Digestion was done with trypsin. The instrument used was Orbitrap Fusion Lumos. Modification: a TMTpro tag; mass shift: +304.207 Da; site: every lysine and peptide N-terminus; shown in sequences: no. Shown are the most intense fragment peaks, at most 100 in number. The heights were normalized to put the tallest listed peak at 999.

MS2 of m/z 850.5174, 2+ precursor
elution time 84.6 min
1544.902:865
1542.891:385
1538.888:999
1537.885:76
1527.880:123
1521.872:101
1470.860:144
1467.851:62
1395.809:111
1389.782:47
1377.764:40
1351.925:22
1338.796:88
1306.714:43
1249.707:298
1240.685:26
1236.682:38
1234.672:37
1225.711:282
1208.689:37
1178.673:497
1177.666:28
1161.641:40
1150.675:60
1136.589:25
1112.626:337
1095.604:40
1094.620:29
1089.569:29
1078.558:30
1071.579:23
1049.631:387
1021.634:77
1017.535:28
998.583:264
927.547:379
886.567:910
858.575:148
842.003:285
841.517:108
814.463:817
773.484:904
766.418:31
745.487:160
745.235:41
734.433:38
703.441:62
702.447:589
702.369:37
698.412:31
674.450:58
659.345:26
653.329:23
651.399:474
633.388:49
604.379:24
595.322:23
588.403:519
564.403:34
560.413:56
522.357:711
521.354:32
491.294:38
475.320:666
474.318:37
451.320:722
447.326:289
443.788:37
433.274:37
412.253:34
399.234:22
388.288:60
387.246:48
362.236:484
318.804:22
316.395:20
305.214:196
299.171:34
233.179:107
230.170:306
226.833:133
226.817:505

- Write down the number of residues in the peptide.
  The peptide has 10 residues.

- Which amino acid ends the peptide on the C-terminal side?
  Lysine (K)

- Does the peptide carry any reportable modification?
  No, none.

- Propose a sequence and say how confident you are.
  GILNALYEAK (very high)

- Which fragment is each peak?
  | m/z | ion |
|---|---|
| 886.57 | b6 |
| 773.48 | b5 |
| 814.46 | y4 |
| 451.32 | y1 |
| 522.36 | y2 |
| 475.32 | b2 |
| 702.45 | b4 |
| 588.40 | b3 |
| 1178.67 | b8 |
| 362.24 | b1 |
| 651.40 | y3 |
| 1049.63 | b7 |
| 927.55 | y5 |
| 1112.63 | y7 |
| 1249.71 | b9 |
| 447.33 | a2 |
| 842.00 | precursor-NH3^2 |
| 1225.71 | y8 |
| 998.58 | y6 |
| 305.21 | tag ion |
| 745.49 | a5 |
| 858.58 | a6 |
| 841.52 | precursor-H2O^2 |
| 1338.80 | y9 |
| 1021.63 | a7 |
| 1150.68 | a8 |
| 674.45 | a4 |
| 560.41 | a3 |
| 633.39 | y3-H2O |
| 1161.64 | b8-NH3 |
| 1095.60 | y7-NH3 |
| 1208.69 | y8-NH3 |
| 412.25 | internal-ILNA |
| 299.17 | internal-LNA |
| 1094.62 | y7-H2O |